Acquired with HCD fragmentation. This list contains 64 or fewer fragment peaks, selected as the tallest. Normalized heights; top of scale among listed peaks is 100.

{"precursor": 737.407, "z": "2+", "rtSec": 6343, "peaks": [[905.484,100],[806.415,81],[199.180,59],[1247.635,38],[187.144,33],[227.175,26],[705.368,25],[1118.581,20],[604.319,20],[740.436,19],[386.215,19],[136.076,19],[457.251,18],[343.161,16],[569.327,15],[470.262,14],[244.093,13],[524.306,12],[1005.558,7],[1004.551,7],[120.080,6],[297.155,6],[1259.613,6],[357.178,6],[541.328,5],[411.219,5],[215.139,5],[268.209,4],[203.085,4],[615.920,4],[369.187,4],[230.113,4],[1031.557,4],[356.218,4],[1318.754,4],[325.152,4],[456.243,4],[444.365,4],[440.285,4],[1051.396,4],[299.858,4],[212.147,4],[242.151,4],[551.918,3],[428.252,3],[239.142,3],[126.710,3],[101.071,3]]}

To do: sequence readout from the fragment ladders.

Precursor record: m/z 737.407 | charge 2+ | neutral mass 1472.799 Da.

y ions: C-terminus first, starting mass water plus a proton (19.018):
y ion 386.215: +367.197 = a stretch of undetermined residues
y ion 457.251: +71.036 = A
y ion 604.319: +147.068 = F
y ion 705.368: +101.049 = T
y ion 806.415: +101.047 = T
y ion 905.484: +99.069 = V
y ion 1004.551: +99.067 = V
y ion 1247.635: +243.084 = possibly D + Q, or E + N, or G + W (order not shown)
Whole peptide (MH+) minus the last y ion: 226.17 = tentatively L/I + L/I

The b ions, taken from the N-terminus, build up from a proton (1.007):
b2 227.175: +226.168 = tentatively L/I + L/I
b3 356.218: +129.043 = E
b4 470.262: +114.044 = N
b5 569.327: +99.065 = V

These steps get as far as (226.168 Da)ENVVTTFA(367.197 Da), leaving the gaps open.

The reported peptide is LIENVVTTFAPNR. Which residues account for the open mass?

226.168: LI, 226.168 by calculation
367.197: PNR, 367.197 by calculation
The whole peptide comes to 1472.799 Da, against 1472.799 measured.

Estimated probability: 99%
Peak identities: 386.22 y3, 457.25 y4, 604.32 y5, 705.37 y6, 806.42 y7, 905.48 y8, 1004.55 y9, 1247.64 y11, 227.18 b2, 356.22 b3, 470.26 b4, 569.33 b5, 369.19 y3-17, 199.18 a2, 244.09 int(EN), 325.15 int(ENV-18), 343.16 int(ENV), 357.18 int(IEN), 456.24 int(IENV), 120.08 imm F, 1005.56 y9 M+1